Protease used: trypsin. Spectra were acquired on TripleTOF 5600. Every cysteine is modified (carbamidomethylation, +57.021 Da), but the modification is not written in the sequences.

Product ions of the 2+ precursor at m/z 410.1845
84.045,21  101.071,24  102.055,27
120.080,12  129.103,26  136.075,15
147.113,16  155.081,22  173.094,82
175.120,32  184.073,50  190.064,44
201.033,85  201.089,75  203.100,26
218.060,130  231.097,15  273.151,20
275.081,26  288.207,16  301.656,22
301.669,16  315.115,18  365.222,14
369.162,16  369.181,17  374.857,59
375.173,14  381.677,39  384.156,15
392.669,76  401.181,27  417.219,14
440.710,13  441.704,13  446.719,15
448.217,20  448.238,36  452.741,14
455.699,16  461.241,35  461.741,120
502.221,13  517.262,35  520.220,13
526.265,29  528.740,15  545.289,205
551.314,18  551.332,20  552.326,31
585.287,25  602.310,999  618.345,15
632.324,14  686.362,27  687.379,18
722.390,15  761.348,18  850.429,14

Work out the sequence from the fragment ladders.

With m/z 410.1845 and charge 2+, the precursor has a neutral mass of 818.354 Da.

y ions, from the C-terminus, starting at water plus a proton (19.018):
y1 175.120: +156.102 = R
y2 288.207: +113.087 = L/I
y3 448.238: +160.031 = C(+57.02)
y4 545.289: +97.051 = P
y5 602.310: +57.021 = G
Gap from the last y ion to MH+: 217.05 = tentatively C(+57.02) + G, order unknown

We read the b series from the N-terminus, starting from a proton (1.007):
b2 218.060: +217.053 = tentatively C(+57.02) + G, order unknown
b3 275.081: +57.021 = G

That gives <217.053>GPCLR; these steps do not settle the rest. Each L may be isoleucine.

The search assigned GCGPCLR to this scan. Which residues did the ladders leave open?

The gap of 217.053 is GC[+57.0215], calculated 217.052.
Calculated mass 818.353 Da; observed 818.354 Da.

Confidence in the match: 0.99
Annotated peaks: 155.08: internal-GP, 175.12: y1, 190.06: a2, 218.06: b2, 273.15: y4(2+), 275.08: b3, 288.21: y2, 301.66: y5(2+), 315.12: internal-CGP, 381.68: y6(2+), 401.18: precursor-18(2+), 448.24: y3, 545.29: y4, 585.29: y5-17, 602.31: y5